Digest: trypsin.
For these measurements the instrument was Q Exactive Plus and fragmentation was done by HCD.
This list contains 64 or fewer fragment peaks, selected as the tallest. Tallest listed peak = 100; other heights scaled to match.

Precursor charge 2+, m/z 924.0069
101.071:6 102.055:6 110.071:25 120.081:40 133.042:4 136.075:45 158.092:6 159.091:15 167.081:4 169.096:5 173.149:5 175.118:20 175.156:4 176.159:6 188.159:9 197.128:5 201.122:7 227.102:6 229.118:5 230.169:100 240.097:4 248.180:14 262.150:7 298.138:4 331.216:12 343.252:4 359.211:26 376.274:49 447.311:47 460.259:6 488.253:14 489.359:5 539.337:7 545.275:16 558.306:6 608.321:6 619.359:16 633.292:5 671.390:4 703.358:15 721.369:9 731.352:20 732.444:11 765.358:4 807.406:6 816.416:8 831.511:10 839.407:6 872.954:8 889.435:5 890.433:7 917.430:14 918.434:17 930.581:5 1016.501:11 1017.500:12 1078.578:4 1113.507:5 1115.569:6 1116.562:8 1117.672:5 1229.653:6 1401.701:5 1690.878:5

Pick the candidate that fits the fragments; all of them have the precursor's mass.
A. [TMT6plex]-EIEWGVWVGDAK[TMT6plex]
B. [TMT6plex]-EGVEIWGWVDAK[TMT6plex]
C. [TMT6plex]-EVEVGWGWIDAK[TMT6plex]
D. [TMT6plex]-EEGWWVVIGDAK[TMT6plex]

Answer: D

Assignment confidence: 0.99
Explained peaks:
- y1, 376.274
- y2, 447.311
- y4, 619.359
- y5, 732.444
- y6, 831.511
- y7, 930.581
- b1, 359.211
- b2, 488.253
- b3, 545.275
- b4, 731.352
- b5, 917.430
- b6, 1016.501
- b7, 1115.569
- a1, 331.216
- a2, 460.259
- a4, 703.358
- a5, 889.435
- imm(E), 102.055
- imm(W), 159.091
- tag ion, 230.169
- b6 iso1, 1017.500